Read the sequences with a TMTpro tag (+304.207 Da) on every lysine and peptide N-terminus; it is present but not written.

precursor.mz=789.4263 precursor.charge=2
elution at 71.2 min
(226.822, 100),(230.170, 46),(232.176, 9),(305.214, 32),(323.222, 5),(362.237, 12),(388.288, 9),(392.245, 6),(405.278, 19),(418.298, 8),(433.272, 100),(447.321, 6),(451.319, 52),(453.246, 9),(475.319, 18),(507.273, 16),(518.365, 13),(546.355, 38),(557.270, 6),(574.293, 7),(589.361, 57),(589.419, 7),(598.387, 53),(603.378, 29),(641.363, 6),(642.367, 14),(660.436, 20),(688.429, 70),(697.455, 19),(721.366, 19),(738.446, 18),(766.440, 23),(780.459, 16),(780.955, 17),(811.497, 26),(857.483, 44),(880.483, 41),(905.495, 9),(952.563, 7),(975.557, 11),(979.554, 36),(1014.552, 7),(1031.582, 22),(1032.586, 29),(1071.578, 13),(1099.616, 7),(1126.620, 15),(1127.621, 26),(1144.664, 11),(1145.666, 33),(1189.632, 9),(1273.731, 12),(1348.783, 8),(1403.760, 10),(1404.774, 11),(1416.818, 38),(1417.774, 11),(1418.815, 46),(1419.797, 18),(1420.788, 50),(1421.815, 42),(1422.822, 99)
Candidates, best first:
#1 SDVDALVNAVDR (confidence 0.90)
Mods: only the fixed ones | Matched intensity: 10% | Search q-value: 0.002 | Stretches of unproven order: V3-D4, A5-L6, N8-A9, V10-R12
What each peak is: 305.214 (intact tag), 392.245 (b1), 507.273 (b2), 557.270 (y5-NH3), 574.293 (y5), 721.366 (b4), 857.483 (y8), 905.495 (b6), 1071.578 (y10), 1189.632 (b9)
Probably mixed in: QLGYNVFK [z=2] - 451.319 (y1), 546.355 (b2), 598.387 (y2), 603.378 (b3), 697.455 (y3), 766.440 (b4), 811.497 (y4), 880.483 (b5), 979.554 (b6), 1031.582 (y6), 1126.620 (b7), 1144.664 (y7)

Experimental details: Proteins were proteolysed with trypsin. Which instrument? Orbitrap Fusion Lumos.